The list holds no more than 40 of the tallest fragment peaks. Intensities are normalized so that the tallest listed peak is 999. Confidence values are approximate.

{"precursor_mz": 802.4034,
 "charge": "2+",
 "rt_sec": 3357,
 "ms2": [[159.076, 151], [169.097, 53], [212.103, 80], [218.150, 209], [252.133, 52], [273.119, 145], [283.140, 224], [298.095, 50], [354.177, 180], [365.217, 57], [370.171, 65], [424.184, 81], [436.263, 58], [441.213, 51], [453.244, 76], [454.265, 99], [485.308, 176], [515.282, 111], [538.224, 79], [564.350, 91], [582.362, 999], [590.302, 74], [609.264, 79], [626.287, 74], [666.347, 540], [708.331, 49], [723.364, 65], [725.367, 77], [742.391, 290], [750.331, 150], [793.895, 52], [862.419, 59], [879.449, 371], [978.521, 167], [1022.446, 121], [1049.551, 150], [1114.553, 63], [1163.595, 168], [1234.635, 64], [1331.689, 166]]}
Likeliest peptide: SANPANAVHC[Carbamidomethyl]PPGLAK (prob. 0.99)
Chemical formula: C68H110N22O21S
Calculated mass: 1602.7937 Da
Precursor mass error: -0.9 ppm
Explained intensity: 89%
Cleavages seen: 11 of 15
Protein: Excinuclease ABC subunit A (SPO2213a, V5V0K4)
Residues: 44-59
Organism: Ruegeria pomeroyi
Neutral mass: 1602.792 Da
Order not fixed by the main ion series: S1-A2, P12-L14, A15-K16
Peak annotations: y6 = 582.36, y13 2+ = 666.35, y8 = 879.45, y7 = 742.39, int ANP = 283.14, y2 = 218.15, int ANPA = 354.18, y5 = 485.31, y11 = 1163.60, y9 = 978.52, y13 = 1331.69, b2 = 159.08, y10 = 1049.55, b3 = 273.12, b10 = 1022.45, b5-NH3 = 424.18, int NP = 212.10, b6-NH3 = 538.22, b7-NH3 = 609.26, int PANAV = 453.24, int PANAVH = 590.30, b7 = 626.29, b4 = 370.17, y14 2+ = 723.36, y12 = 1234.64, b9 = 862.42, int PPGL = 365.22, int PA = 169.10, int PPG = 252.13, parent-NH3 2+ = 793.90, b5 = 441.21, int HC[Carbamidomethyl] = 298.10, b8-NH3 = 708.33

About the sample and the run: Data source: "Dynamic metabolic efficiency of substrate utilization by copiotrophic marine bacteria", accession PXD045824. Organisms in this study: Alteromonas macleodii and Ruegeria pomeroyi DSS-3. Experimental condition: strain: DSS-3; material: cells; medium: acetate. Peptides were generated by digestion with trypsin. The spectra were recorded on Orbitrap Fusion.